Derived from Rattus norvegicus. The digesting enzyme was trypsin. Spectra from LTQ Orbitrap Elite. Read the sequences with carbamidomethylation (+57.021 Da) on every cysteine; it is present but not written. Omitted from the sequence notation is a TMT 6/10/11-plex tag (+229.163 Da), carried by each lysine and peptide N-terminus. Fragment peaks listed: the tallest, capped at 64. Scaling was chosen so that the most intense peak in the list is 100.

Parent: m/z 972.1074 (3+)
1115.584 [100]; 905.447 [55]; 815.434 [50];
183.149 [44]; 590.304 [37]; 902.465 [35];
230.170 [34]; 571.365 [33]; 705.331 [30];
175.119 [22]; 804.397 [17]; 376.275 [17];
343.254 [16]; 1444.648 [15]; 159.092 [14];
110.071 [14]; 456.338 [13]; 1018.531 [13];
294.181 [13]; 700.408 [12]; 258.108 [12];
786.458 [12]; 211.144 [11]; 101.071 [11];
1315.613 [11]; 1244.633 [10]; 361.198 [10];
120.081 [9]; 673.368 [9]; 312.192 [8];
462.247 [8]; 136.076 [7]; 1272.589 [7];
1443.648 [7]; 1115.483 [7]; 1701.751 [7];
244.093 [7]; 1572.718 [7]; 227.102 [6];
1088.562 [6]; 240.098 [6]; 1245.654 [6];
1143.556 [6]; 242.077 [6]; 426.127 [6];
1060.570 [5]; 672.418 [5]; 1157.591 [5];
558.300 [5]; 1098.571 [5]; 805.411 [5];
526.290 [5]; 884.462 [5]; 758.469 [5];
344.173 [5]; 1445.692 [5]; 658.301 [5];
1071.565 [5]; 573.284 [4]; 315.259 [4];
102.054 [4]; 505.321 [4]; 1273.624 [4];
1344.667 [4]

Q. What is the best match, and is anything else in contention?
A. ILDEDSWS[Phospho]DGDQEPITVDQTWR
Conf.: 0.98

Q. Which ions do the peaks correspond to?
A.
175.119: y1
361.198: y2
462.247: y3
590.304: y4
705.331: y5
804.397: y6
905.447: y7
1018.531: y8
1115.584: y9
558.300: y9++
1244.633: y10
343.254: b1
456.338: b2
571.365: b3
700.408: b4
815.434: b5
902.465: b6
344.173: y2-NH3
884.462: b6-H2O
1272.589: b9-H3PO4
1444.648: b11-H3PO4
1701.751: b13-H3PO4
315.259: a1
183.149: PI-CO internal
211.144: PI internal
227.102: EP internal
240.098: QE-H2O internal
244.093: DQ internal
258.108: QE internal
294.181: PIT-H2O internal
312.192: PIT internal
526.290: PITVD internal
101.071: imm(Q)
102.054: imm(E)
159.092: imm(W)
230.170: intact tag